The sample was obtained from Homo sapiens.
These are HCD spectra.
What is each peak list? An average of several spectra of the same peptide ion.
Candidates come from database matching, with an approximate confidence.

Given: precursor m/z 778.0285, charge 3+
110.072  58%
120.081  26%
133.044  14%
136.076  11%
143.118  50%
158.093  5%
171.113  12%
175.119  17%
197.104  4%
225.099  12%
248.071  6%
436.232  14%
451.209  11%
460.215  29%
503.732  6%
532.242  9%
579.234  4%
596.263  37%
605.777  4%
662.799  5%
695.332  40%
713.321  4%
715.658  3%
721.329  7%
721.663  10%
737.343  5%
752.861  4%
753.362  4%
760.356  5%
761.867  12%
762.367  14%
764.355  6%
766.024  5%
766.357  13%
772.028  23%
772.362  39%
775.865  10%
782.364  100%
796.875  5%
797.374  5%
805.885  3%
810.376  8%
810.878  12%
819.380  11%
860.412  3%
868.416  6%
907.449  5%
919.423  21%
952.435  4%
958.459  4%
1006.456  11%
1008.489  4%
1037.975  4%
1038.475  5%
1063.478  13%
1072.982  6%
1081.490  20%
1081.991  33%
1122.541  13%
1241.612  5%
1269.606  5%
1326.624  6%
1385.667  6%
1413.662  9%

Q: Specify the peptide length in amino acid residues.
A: The peptide is 22 residues long.

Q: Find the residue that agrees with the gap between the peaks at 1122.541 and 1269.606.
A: Spacing 147.065 -> phenylalanine (F), residue mass 147.068.

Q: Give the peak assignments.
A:
110.07: immonium H
120.08: immonium F
133.04: immonium C(cam)
136.08: immonium Y
143.12: a2
158.09: y1-NH3
171.11: b2
175.12: y1
197.10: internal SH-CO
225.10: internal SH
248.07: internal SC[Carbamidomethyl]
436.23: y4
451.21: y8-H2O(2+)
460.22: y8(2+)
503.73: y9(2+)
532.24: y10(2+)
579.23: y5-NH3
596.26: y5
605.78: y11(2+)
662.80: y13(2+)
695.33: y6
713.32: y14(2+)
721.33: y20(3+)
721.66: y20(3+) iso1
737.34: b6
764.36: y7-H2O
772.03: precursor-H2O(3+)
772.36: precursor-NH3(3+)
775.87: b15(2+)
782.36: y7
810.38: b16-H2O(2+)
810.88: b16-H2O(2+) iso1
819.38: b16(2+)
907.45: b8
919.42: y8
1006.46: y9
1008.49: b9
1037.98: y19(2+)
1038.48: y19(2+) iso1
1063.48: y10
1072.98: y20-NH3(2+)
1081.49: y20(2+)
1081.99: y20(2+) iso1
1122.54: b11
1241.61: a12
1269.61: b12
1326.62: b13
1385.67: a14
1413.66: b14

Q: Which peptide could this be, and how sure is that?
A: GISC[Carbamidomethyl]YRGLTGGFGSHSVC[Carbamidomethyl]GGFR - secure